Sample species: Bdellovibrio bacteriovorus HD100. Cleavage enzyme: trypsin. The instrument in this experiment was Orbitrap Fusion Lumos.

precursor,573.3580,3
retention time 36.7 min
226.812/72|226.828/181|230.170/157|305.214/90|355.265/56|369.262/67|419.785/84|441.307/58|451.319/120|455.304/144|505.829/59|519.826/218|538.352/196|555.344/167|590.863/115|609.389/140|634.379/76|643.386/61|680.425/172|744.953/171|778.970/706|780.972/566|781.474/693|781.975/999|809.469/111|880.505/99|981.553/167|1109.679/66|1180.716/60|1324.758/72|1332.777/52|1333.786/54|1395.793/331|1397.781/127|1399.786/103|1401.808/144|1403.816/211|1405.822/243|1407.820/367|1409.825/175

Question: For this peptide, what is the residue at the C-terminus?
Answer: K, lysine.

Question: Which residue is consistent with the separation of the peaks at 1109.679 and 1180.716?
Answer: The residue mass of alanine (A) is 71.037, which matches the gap of 71.037.

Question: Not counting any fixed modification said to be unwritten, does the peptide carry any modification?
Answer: Yes, it carries a TMTpro tag on the N-terminus, a TMTpro tag on K1 and a TMTpro tag on K8.

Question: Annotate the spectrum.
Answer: b4 2+ 519.826; y2 538.352; y4 680.425; b5 2+ 555.344; y7 981.553; b3 2+ 455.304; y3 609.389; y1 451.319; b6 2+ 590.863; y5 809.469; y6 880.505; cleaved tag 305.214; b2 2+ 419.785; b7 2+ 634.379; b1 2+ 369.262; b5 1109.679; b6 1180.716

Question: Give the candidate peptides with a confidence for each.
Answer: [TMTpro]-K[TMTpro]TAEAASK[TMTpro]
Estimated confidence: very high